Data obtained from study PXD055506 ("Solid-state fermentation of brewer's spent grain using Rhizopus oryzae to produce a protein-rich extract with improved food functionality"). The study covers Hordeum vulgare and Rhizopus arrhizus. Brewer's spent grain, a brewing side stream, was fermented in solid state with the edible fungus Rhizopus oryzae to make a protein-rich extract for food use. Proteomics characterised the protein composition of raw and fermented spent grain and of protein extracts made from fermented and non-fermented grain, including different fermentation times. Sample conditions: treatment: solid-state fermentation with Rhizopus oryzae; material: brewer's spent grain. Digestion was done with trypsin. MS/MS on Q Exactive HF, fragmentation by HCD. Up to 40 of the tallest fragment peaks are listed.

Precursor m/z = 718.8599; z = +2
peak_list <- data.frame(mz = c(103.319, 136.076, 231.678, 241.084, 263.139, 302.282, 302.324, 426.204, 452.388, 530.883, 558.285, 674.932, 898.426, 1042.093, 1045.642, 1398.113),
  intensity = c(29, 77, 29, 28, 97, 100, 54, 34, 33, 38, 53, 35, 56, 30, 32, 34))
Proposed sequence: VYYIPQDPAQDK (confidence 90%)
Mods: none | Formula: C66H97N15O21 | Calculated mass: 1435.6983 Da | Mass error: +4.8 ppm | Intensity explained: 42% | Cleavages seen: 4 of 11 | Observed mass: 1435.705 Da | Order not shown by the fragments: V1-Y2, P5-D7, P8-K12
Ion assignments: 136.076 immonium Y; 263.139 b2; 426.204 b3; 558.285 y5; 898.426 y8